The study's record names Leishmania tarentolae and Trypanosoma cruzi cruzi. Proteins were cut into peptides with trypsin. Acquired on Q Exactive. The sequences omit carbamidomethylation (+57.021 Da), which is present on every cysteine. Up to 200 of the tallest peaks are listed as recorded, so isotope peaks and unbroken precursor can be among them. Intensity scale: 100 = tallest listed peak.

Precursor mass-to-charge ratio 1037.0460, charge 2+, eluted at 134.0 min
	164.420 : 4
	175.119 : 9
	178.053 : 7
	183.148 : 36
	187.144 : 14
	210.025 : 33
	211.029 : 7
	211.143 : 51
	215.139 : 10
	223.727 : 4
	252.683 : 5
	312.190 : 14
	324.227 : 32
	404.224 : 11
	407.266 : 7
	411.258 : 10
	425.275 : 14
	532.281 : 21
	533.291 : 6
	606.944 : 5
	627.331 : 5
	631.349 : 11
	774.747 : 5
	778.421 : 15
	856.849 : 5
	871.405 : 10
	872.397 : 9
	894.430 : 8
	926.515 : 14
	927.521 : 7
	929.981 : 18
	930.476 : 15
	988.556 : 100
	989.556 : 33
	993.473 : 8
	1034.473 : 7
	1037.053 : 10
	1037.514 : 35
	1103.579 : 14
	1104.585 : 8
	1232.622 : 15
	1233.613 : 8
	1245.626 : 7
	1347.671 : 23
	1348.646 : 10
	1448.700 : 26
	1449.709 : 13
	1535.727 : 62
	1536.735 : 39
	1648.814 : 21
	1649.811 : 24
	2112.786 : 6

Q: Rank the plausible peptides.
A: TLPLLSTDEDPLFVQTQR
Chance of being right: 0.99

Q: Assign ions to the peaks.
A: y1 at 175.119 | int. LP-CO at 183.148 | a2 at 187.144 | int. LP at 211.143 | b2 at 215.139 | b3 at 312.190 | int. LPL at 324.227 | y3 at 404.224 | b4-H2O at 407.266 | int. PLLS at 411.258 | b4 at 425.275 | y4 at 532.281 | int. PLLSTD at 627.331 | y5 at 631.349 | y6 at 778.421 | y16 2+ at 929.981 | y16 2+ isotope at 930.476 | y8 at 988.556 | y8 isotope at 989.556 | y9 at 1103.579 | y9 isotope at 1104.585 | y10 at 1232.622 | y12 at 1448.700 | y12 isotope at 1449.709 | y13 at 1535.727 | y13 isotope at 1536.735 | y14 at 1648.814 | y14 isotope at 1649.811

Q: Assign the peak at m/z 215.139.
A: The annotation at m/z 215.139 is b2, which stands for the first 2 residues (TL), charge 1+.

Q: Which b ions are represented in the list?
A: b2, b3 and b4.